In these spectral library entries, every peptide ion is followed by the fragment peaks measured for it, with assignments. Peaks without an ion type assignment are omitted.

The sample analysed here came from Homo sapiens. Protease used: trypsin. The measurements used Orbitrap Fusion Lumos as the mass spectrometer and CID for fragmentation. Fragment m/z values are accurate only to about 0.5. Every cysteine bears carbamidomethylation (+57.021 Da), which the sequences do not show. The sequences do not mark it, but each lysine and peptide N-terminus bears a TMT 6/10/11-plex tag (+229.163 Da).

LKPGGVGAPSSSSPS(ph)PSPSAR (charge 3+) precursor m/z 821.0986
350.86|11.0 b2++ / 430.24|12.1 y4+ / 456.42|8.8 b5++
505.78|9.8 b6++ / 534.42|28.9 b7++ / 569.77|76.1 b8++
596.22|7.7 y6-H2O+ / 614.37|65.1 y6+ / 618.39|6.7 b9++
662.01|16.4 b10++ / 700.43|15.3 b2+ / 705.31|17.8 b11++
748.98|39.8 b12++ / 776.34|28.8 y16++ / 780.23|27.8 y8-H3PO4+
867.25|9.1 y9-H3PO4+ / 875.50|100.0 b15-H3PO4++ / 878.28|10.9 y8+
954.38|5.9 y10-H3PO4+ / 1010.76|12.3 b6+ / 1041.43|6.0 y11-H3PO4+
1059.38|7.8 b19-H3PO4++ / 1067.49|6.6 b7+ / 1138.62|28.9 b8+
1225.52|25.0 y13-H3PO4+ / 1323.46|6.6 y13+ / 1353.47|5.3 y15-H3PO4+
Confidence: fairly confident